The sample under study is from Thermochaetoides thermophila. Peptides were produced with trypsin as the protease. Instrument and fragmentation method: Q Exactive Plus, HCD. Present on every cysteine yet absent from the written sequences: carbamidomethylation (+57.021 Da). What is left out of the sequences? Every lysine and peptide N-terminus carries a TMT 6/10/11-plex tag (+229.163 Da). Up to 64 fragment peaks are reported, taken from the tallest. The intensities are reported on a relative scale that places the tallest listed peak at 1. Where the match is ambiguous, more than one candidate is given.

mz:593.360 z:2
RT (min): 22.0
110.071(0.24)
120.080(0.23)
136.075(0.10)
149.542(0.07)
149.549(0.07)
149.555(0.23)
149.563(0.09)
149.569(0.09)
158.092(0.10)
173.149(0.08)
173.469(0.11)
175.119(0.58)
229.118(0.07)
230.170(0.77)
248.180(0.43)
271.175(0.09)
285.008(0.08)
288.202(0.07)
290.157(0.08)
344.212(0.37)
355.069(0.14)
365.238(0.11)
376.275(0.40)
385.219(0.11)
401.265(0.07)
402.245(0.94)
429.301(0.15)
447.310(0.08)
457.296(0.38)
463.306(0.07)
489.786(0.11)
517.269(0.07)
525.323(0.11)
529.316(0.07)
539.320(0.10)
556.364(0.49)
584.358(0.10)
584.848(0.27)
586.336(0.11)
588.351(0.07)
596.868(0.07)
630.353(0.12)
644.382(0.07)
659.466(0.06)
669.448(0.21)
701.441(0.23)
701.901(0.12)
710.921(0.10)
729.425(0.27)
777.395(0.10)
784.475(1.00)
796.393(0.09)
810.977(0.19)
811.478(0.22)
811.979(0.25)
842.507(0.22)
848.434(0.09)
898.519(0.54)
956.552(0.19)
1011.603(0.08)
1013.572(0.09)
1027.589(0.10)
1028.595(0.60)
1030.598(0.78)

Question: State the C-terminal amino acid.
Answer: That is arginine (R).

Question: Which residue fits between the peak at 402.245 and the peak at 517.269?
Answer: Spacing 115.024 -> aspartate (D), residue mass 115.027.

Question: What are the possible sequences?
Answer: NIVLDNIR
ID confidence: confident, 99%

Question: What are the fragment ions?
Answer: y(1) 175.12, y(2) 288.20, y(3) 402.25, y(4) 517.27, y(5) 630.35, y(6) 729.43, y(7) 842.51, b(1) 344.21, b(2) 457.30, b(3) 556.36, b(4) 669.45, b(5) 784.48, b(6) 898.52, b(7) 1011.60, y(1)-17 158.09, y(2)-17 271.18, y(3)-17 385.22, a(2) 429.30, prec-18^2+ 584.36, prec-17^2+ 584.85, int LD 229.12, whole tag 230.17

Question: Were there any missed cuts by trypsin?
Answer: It has none.

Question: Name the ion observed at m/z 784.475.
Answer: The identity of the m/z 784.475 peak is b(5): the first 5 residues (NIVLD), charge 1+.